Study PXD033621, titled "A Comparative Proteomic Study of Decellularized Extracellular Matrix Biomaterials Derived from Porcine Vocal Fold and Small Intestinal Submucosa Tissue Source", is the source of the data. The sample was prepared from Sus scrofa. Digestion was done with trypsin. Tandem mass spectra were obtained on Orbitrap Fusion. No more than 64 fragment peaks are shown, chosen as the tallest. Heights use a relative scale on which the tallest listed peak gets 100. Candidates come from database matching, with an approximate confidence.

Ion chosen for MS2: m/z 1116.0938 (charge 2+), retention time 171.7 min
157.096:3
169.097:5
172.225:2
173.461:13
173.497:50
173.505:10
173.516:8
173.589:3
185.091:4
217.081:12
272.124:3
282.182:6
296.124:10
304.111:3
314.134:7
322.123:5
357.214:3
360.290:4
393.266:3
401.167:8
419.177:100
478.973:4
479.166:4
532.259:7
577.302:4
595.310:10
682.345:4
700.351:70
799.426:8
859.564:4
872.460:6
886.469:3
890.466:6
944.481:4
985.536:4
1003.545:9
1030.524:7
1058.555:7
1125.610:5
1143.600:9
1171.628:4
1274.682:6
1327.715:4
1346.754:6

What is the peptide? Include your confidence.
GVDIYTQLLSALASVPALPSES (confidence 0.99)

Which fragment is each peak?
m/z 419.18: y4+
m/z 700.35: y7+
m/z 217.08: y2-H2O+
m/z 595.31: PALPSE internal
m/z 296.12: PSE-H2O internal
m/z 1143.60: b11-H2O+
m/z 1003.55: b9+
m/z 799.43: y8+
m/z 401.17: y4-H2O+
m/z 532.26: y5+
m/z 314.13: PSE internal
m/z 282.18: PAL internal
m/z 872.46: b8-H2O+
m/z 890.47: b8+
m/z 1274.68: b12+
m/z 169.10: PA internal
m/z 322.12: y3+
m/z 682.35: y7-H2O+
m/z 185.09: PS internal
m/z 985.54: b9-H2O+
m/z 1327.72: b13-H2O+
m/z 304.11: y3-H2O+
m/z 157.10: b2+
m/z 272.12: b3+

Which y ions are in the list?
y3, y4, y5, y7 and y8.

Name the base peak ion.
The annotation at m/z 419.177 is y4+, which stands for the last 4 residues (PSES), charge 1+.

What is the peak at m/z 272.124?
For m/z 272.124, the assignment is b3+: the first 3 residues (GVD), charge 1+.

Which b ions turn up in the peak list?
b2, b3, b8, b9 and b12.